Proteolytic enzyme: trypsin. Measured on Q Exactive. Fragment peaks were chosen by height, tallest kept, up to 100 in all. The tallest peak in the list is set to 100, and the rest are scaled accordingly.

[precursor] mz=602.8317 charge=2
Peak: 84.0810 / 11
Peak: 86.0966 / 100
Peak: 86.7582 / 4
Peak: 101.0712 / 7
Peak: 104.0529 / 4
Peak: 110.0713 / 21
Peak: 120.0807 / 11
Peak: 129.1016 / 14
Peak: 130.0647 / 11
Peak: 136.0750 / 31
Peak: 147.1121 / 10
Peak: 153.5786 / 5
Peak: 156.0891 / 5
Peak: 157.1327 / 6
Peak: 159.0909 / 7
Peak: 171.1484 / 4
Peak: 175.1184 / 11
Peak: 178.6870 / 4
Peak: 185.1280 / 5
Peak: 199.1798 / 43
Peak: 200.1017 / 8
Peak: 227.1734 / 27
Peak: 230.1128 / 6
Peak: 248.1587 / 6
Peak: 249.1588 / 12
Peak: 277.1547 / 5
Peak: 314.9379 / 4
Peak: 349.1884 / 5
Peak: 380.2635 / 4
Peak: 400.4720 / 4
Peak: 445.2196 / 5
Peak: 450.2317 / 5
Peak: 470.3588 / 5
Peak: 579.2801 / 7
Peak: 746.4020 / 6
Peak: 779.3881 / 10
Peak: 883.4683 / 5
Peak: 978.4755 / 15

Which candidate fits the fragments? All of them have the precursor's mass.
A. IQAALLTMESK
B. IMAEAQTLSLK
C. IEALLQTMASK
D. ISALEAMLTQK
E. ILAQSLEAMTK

Best fit: E
b and y ions that find a matching peak: 1 for A, 2 for B, 1 for C, 1 for D and 7 for E.

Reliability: 99%
Peak identities:
immonium K-NH3: 84.0810
immonium L/I: 86.0966
immonium Q: 101.0712
immonium M: 104.0529
y1-H2O: 129.1016
y1: 147.1121
LA-CO internal: 157.1327
LA internal: 185.1280
a2: 199.1798
AQ internal: 200.1017
b2: 227.1734
y2: 248.1587
y8-H2O^2: 445.2196
y4: 450.2317
y5: 579.2801
y7: 779.3881
y9: 978.4755